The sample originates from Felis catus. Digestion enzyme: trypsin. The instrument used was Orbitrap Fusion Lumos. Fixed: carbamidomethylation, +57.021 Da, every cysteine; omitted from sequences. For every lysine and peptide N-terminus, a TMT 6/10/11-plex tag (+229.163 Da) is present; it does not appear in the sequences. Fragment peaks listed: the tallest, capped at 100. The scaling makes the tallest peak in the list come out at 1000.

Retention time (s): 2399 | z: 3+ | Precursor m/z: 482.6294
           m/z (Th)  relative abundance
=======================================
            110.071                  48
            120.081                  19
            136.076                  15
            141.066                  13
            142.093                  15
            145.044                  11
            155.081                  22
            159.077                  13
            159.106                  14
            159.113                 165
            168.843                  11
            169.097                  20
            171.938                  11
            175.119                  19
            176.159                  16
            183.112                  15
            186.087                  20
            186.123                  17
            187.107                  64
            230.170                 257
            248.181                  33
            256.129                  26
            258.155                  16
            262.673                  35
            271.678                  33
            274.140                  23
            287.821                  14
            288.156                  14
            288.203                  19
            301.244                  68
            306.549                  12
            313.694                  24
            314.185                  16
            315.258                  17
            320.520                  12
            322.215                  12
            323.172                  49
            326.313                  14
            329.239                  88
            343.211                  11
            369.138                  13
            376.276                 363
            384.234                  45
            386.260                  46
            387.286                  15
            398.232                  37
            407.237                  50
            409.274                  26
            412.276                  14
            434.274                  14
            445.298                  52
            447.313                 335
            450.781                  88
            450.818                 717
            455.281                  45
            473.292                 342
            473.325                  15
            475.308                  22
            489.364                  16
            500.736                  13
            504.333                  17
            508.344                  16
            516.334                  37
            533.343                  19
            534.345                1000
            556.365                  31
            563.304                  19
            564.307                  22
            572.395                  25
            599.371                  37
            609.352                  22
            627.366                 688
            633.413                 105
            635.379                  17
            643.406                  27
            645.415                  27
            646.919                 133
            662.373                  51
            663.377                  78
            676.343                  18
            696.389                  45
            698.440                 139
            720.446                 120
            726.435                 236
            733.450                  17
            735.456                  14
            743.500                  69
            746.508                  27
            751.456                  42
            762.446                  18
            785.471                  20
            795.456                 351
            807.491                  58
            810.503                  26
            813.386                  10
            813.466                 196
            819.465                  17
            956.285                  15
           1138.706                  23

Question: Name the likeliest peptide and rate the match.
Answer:
* VGSPGVSVSAK [almost certain]

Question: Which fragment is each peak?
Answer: 376.276 [y1+], 447.313 [y2+], 534.345 [y3+], 633.413 [y4+], 720.446 [y5+], 329.239 [b1+], 386.260 [b2+], 473.292 [b3+], 627.366 [b5+], 726.435 [b6+], 813.466 [b7+], 516.334 [y3-H2O+], 455.281 [b3-H2O+], 609.352 [b5-H2O+], 795.456 [b7-H2O+], 301.244 [a1+], 445.298 [a3+], 599.371 [a5+], 698.440 [a6+], 785.471 [a7+], 141.066 [int SA-H2O], 155.081 [int PG], 159.077 [int SA], 159.113 [int VS-CO], 169.097 [int VS-H2O], 187.107 [int VS], 256.129 [int SVS-H2O], 274.140 [int SVS], 230.170 [cleaved tag]

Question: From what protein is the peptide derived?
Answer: AHNAK nucleoprotein (AHNAK, A0ABI8ARF9), residues 178 to 188.

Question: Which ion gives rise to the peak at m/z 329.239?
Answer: At m/z 329.239: b1+, corresponding to the first residue (V), charge 1+.

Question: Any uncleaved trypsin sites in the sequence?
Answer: Count: 0.

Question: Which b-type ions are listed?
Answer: b1, b2, b3, b5, b6 and b7.